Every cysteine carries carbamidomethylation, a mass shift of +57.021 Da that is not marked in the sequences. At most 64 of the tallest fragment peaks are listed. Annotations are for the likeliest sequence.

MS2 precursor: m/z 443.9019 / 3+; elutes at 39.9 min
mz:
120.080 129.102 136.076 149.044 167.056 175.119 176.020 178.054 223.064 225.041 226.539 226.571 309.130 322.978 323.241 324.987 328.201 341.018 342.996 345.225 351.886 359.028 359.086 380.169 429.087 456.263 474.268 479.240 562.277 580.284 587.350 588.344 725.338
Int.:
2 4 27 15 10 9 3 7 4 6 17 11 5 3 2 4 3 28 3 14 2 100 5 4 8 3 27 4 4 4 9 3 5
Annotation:
y1+ +R 175.119
y3+ +GL 345.225
y4+ +E 474.268
y5+ +I 587.350
b3+ +NGH 309.130
b4+ +A 380.169
b5+ +V 479.240
b6+ +T 580.284
y3-NH3+ 328.201
y4-H2O+ 456.263
b6-H2O+ 562.277
b7-H2O+ 725.338
immonium Y 136.076
Call: NGHAVTYIEGLR
Conf.: confident, 99%
Mods: none | Matched intensity: 33% | Backbone bonds with an ion: 8 of 11 | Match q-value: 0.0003 | Observed mass: 1328.684 Da | Order not shown by the fragments: N1-H3, G10-L11

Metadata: The sample comes from Fervidobacterium changbaicum. Comparative shotgun proteomics of the thermophilic bacterium Fervidobacterium changbaicum CBS-1 grown anaerobically on chicken feather or glucose as sole carbon source. Cellular proteome and exoproteome were analysed to find enzymes involved in feather keratin degradation. Recorded for this sample: strain: CBS-1; genome: CP026721. Digestion protease: trypsin. The mass spectrometer was Orbitrap Exploris 480.